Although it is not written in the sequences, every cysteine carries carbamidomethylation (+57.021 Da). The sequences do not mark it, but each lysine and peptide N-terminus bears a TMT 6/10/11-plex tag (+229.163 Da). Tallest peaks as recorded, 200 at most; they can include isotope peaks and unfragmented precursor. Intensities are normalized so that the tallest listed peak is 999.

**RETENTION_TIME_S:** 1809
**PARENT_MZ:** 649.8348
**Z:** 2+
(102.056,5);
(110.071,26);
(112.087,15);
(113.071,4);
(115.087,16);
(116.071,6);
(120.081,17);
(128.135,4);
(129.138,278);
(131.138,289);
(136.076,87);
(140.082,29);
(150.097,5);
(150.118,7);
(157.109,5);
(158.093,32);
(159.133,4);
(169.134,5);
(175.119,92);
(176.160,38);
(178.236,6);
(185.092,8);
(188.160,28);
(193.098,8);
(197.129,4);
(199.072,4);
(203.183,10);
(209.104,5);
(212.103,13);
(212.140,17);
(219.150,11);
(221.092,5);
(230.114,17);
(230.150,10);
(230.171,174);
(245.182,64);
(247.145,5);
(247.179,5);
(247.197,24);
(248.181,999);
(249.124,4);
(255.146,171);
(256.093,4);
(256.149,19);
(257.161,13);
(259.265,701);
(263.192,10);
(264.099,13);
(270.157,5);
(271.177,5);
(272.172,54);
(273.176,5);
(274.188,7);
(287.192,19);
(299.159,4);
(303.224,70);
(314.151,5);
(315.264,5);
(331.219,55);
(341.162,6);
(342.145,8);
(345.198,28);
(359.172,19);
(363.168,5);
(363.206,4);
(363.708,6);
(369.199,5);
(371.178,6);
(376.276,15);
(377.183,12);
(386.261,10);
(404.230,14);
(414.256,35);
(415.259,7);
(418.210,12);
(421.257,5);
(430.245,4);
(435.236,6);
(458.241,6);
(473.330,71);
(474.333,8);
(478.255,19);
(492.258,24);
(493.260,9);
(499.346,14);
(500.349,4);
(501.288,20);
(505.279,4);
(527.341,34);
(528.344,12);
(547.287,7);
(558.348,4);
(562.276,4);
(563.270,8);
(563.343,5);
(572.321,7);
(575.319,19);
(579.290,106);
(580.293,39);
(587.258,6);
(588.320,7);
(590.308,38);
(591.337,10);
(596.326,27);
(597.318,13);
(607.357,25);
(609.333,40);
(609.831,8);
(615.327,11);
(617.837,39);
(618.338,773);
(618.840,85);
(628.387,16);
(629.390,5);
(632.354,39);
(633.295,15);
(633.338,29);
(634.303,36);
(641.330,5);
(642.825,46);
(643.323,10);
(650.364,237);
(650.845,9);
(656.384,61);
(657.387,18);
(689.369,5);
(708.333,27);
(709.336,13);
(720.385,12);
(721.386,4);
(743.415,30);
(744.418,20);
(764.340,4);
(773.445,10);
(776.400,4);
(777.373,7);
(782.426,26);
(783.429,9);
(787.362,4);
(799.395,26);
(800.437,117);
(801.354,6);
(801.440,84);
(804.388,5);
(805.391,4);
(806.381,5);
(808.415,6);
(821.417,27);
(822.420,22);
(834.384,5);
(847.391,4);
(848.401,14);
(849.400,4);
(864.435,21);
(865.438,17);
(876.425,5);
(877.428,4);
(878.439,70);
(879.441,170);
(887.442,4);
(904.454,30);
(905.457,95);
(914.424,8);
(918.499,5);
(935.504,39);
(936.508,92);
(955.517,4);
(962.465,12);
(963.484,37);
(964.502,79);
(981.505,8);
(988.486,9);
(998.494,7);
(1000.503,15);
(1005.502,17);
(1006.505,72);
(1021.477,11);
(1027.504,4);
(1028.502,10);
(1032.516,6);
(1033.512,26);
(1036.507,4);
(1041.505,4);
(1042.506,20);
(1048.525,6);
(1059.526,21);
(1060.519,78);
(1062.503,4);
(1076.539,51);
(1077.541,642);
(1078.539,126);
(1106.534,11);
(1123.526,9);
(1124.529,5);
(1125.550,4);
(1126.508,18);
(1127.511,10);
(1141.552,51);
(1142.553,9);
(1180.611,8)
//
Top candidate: TM[+15.9949]IESGYPR (confidence 0.90)
Mods: oxidation on M2
Molecular formula: C53[13C]4H92N13[15N]O18S
Precursor error: +0.9 ppm
Matched intensity: 27%
Backbone bonds with an ion: 8 of 8
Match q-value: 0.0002
Protein: Teichoic acid poly(glycerol phosphate) polymerase (tagF, P13485)
Residues: 532-540
Taxon: Bacillus subtilis
Annotated peaks:
  131.138 reporter
  129.138 reporter
  230.171 intact tag
  255.146 y2-NH3+
  800.437 b6-CH4SO+
  579.290 y5+
  175.119 y1+
  136.076 imm. Y
  801.440 b6-CH4SO+ iso1
  303.224 a1+
  656.384 b4-CH4SO+
  331.219 b1+
  272.172 y2+
  580.293 y5+ iso1
  617.837 p-CH4SO++
  414.256 b2-CH4SO+
  527.341 b3-CH4SO+
  158.093 y1-NH3+
  904.454 y8-CH4SO+
  743.415 b5-CH4SO+
  821.417 y7+
  708.333 y6+
  492.258 y4+
  822.420 y7+ iso1
  864.435 b6+
  744.418 b5-CH4SO+ iso1
  256.149 y2-NH3+ iso1
  478.255 b2+
  657.387 b4-CH4SO+ iso1
  865.438 b6+ iso1
  112.087 imm. R-NH3
  709.336 y6+ iso1
  528.344 b3-CH4SO+ iso1
  418.210 y3-NH3+
  720.385 b4+
  1106.534 b8-H2O+
  591.337 b3+
  493.260 y4+ iso1
  415.259 b2-CH4SO+ iso1
  435.236 y3+
  804.388 y7-NH3+
  157.109 y1-H2O+
  102.056 imm. E
  273.176 y2+ iso1
  563.343 a3+
  721.386 b4+ iso1
  805.391 y7-NH3+ iso1
  128.135 reporter
  1027.504 b7+

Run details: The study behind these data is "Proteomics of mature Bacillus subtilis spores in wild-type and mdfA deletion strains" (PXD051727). Organism: Bacillus subtilis PY79. Digestion was done with trypsin. Mass spectrometer used: Orbitrap Fusion.